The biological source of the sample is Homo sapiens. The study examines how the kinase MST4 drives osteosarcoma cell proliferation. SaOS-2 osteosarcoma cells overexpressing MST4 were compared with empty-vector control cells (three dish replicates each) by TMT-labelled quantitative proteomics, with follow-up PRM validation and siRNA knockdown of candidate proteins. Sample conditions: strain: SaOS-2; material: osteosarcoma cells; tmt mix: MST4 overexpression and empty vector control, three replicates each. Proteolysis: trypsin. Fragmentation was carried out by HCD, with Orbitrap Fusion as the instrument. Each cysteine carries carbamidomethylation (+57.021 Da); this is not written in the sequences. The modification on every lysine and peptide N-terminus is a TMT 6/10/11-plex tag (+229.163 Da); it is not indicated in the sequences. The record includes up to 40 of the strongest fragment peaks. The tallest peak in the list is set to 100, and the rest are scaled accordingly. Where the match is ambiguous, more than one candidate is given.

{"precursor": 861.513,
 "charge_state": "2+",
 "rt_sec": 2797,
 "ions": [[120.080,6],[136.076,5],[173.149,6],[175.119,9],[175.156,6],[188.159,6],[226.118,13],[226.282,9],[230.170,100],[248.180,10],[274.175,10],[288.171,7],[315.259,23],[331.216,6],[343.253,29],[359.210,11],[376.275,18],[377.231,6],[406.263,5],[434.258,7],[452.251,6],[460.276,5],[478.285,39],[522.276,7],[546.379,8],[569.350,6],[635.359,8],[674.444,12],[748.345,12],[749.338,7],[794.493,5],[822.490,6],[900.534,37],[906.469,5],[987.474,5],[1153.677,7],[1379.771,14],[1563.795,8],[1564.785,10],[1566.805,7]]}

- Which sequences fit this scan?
  1. LPEGPVPEGAGLK [99%]

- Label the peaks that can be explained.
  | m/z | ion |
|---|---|
| 230.170 | intact tag |
| 315.259 | a1+ |
| 343.253 | b1+ |
| 376.275 | y1+ |
| 546.379 | y3+ |
| 569.350 | b3+ |
| 674.444 | y5+ |
| 794.493 | a6+ |
| 822.490 | b6+ |
| 900.534 | y7+ |
| 1153.677 | y10+ |
| 1379.771 | y12+ |

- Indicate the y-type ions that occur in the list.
  y1, y3, y5, y7, y10 and y12.

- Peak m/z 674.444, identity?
  m/z 674.444 is y5+: the last 5 residues (GAGLK), charge 1+.

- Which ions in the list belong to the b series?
  b1, b3 and b6.